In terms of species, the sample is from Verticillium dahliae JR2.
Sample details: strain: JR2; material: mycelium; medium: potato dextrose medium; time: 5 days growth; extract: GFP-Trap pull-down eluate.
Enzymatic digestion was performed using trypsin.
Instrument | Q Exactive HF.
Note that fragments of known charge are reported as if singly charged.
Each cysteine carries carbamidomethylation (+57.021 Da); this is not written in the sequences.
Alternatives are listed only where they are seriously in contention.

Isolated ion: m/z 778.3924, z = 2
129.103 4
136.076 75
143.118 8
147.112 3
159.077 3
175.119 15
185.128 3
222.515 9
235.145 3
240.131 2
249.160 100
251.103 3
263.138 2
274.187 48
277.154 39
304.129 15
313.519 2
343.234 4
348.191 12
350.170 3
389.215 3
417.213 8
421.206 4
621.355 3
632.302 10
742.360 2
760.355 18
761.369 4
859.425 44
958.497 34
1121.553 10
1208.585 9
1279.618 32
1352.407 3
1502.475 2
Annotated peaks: 136.076 [Y immonium]; 159.077 [internal-AS]; 175.119 [y1]; 185.128 [internal-IA]; 235.145 [internal-YV-CO]; 249.160 [a2]; 251.103 [internal-SY]; 263.138 [internal-YV]; 274.187 [y2]; 277.154 [b2]; 348.191 [b3]; 350.170 [internal-SYV]; 389.215 [y3]; 417.213 [b4-H2O]; 421.206 [y7-H2O^2]; 632.302 [y5]; 760.355 [y6]; 859.425 [y7]; 958.497 [y8]; 1121.553 [y9]; 1208.585 [y10]; 1279.618 [y11]
Rank 1: YIASYVVQNEDVR
Probability: 99%
Mass error: +1.6 ppm | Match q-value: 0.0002 | Precursor neutral mass: 1554.770 Da | Stretches of unproven order: Y1-I2, N9-E10